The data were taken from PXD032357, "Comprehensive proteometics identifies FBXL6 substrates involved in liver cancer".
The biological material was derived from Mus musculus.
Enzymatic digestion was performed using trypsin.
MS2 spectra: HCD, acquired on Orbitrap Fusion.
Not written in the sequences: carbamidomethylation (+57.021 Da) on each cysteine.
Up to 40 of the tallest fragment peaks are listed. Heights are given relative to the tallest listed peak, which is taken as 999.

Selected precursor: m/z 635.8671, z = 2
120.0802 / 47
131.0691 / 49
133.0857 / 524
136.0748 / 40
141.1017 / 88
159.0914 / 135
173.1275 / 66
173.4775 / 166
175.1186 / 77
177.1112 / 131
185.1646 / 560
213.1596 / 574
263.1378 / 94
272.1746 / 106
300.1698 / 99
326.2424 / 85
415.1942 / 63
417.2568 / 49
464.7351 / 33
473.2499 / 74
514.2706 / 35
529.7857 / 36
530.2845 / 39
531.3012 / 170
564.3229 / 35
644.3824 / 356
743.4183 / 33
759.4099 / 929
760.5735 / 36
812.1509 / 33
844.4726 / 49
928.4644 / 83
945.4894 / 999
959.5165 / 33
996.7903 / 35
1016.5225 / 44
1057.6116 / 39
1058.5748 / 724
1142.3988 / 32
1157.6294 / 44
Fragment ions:
y1 175.1186
y2 417.2568
y3 531.3012
y4 644.3824
y5 759.4099
y6 945.4894
y6^2+ 473.2499
y7 1058.5748
y7^2+ 529.7857
b2 213.1596
b3 326.2424
y3-NH3 514.2706
y6-NH3 928.4644
y6-NH3^2+ 464.7351
a2 185.1646
internal LW-CO 272.1746
internal LW 300.1698
internal LWD 415.1942
W immonium 159.0914
y7^2+ isotope 530.2845
Possible sequences:
#1 LVLWDINK(+114.04)R | very strong, 99%
Formula: C58H95N17O15; Theoretical neutral mass: 1269.7194 Da; Error: +0.2 ppm; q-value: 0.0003; Source protein: 17-beta-hydroxysteroid dehydrogenase 13 (Hsd17b13, Q8VCR2); Organism: Mus musculus; Observed mass: 1269.720 Da; Order not fixed by the main ion series: L1-V2